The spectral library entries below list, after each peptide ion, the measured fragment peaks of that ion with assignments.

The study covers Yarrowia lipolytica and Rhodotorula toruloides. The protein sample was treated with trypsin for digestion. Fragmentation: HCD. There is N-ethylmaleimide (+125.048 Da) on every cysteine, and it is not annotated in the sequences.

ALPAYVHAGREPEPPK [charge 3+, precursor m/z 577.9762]
110.071, 2 imm(H)
129.102, 3 y1-H2O
136.075, 3 imm(Y)
141.102, 5 int(PA-CO)
147.112, 2 y1
157.133, 17 a2
169.097, 5 int(PA)
171.149, 2
178.317, 3
185.129, 5 b2
244.166, 4 y2
332.160, 4 int(PAY)
341.219, 17 y3
392.236, 3
431.228, 2 int(PAYV)
435.552, 4
448.241, 3
510.601, 2
516.509, 2
516.604, 100 y14 3+
559.291, 9 y10 2+
560.304, 4
561.291, 4
570.336, 3
604.297, 13
608.828, 6 y11 2+
639.322, 2 int(PAYVHA)
652.822, 4
690.357, 21 y12 2+
725.876, 20 y13 2+
728.374, 2
774.238, 2
774.402, 61 y14 2+
909.488, 3
958.492, 6
980.517, 3 y9
981.499, 3
1110.536, 3
1117.573, 4 y10
1207.587, 7
Probability correct: 99%